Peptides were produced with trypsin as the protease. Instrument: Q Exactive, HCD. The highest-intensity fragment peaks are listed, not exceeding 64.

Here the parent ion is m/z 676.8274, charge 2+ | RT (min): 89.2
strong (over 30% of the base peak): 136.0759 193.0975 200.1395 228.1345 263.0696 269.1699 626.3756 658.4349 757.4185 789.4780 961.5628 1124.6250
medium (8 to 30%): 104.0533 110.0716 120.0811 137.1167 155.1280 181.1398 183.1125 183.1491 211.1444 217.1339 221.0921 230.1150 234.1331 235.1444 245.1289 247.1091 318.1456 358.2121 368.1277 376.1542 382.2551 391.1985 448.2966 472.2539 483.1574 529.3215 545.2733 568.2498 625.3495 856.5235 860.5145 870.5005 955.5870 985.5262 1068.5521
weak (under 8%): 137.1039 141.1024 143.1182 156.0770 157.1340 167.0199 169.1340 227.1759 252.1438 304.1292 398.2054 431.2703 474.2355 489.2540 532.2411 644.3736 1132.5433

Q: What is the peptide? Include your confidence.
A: GYM(ox)DLMPFINK(+8) (prob. 0.99)

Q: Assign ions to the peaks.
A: 155.1280 (y1); 269.1699 (y2); 382.2551 (y3); 529.3215 (y4); 626.3756 (y5); 757.4185 (y6); 870.5005 (y7); 985.5262 (y8); 221.0921 (b2); 368.1277 (b3); 483.1574 (b4); 137.1167 (y1-H2O); 252.1438 (y2-NH3); 304.1292 (b3-CH4SO); 532.2411 (b5-CH4SO); 193.0975 (a2); 358.2121 (internal PFI); 376.1542 (internal M(ox)DL); 472.2539 (internal PFIN); 489.2540 (internal LMPF); 104.0533 (imm(M)); 120.0811 (imm(F)); 136.0759 (imm(Y))

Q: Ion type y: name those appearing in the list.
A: y1, y2, y3, y4, y5, y6, y7 and y8.

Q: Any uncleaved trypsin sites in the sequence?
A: Missed sites: 0.

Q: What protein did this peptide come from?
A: Thioredoxin-like protein 1 (TXNL1, O43396), residues 122 to 132.